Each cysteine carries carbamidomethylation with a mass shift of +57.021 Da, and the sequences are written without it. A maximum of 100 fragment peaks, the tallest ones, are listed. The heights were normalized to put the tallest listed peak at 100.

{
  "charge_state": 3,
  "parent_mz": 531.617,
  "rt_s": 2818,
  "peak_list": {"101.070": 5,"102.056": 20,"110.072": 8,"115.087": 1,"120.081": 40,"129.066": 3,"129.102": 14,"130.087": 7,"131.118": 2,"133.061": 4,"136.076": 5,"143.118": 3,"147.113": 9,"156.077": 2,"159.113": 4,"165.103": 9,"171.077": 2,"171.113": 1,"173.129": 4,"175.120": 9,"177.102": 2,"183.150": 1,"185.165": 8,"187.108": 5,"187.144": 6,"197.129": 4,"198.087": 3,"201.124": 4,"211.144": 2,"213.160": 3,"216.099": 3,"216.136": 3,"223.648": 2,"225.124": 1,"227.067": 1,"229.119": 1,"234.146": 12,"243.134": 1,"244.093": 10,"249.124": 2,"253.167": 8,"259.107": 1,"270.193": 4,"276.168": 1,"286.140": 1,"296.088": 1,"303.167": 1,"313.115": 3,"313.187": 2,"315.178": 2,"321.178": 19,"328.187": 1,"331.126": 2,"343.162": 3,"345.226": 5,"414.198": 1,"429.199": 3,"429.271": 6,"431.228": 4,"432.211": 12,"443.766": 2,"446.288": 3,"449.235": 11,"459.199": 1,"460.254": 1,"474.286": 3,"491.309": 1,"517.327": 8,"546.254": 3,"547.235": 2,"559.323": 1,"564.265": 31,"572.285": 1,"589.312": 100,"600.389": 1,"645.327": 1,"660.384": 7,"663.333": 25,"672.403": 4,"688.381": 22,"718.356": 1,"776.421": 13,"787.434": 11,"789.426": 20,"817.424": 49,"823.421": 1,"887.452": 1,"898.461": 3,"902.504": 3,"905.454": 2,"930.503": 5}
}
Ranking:
#1 LRGFDVELVDQSSK	99%
Molecular formula: C69H113N19O24 | Theoretical neutral mass: 1591.8206 Da | Backbone bonds with an ion: 11 of 13 | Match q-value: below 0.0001
Assignments:
ion	m/z
y1	147.113
y2	234.146
y3	321.178
y4	449.235
y4++	225.124
y5	564.265
y6	663.333
y7	776.421
y8	905.454
b2	270.193
b4	474.286
b5	589.312
b6	688.381
b7	817.424
b8	930.503
y1-H2O	129.102
y1-NH3	130.087
y2-H2O	216.136
y3-H2O	303.167
y4-H2O	431.228
y4-NH3	432.211
y5-H2O	546.254
y5-NH3	547.235
y6-H2O	645.327
y8-H2O	887.452
b2-NH3	253.167
b5-NH3	572.285
a4	446.288
a6	660.384
a7	789.426
int. LV-CO	185.165
int. QS-H2O	198.087
int. VE-CO	201.124
int. LV	213.160
int. QS	216.099
int. VE	229.119
int. EL	243.134
int. DQ	244.093
int. DQS-H2O	313.115
int. LVD	328.187
int. DQS	331.126
int. VDQ	343.162
Q immonium	101.070
E immonium	102.056
F immonium	120.081

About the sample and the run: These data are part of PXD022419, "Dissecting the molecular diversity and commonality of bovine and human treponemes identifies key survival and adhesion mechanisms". Experimental condition: material: cell pellet. The protein sample was treated with trypsin for digestion. Measured on Q Exactive.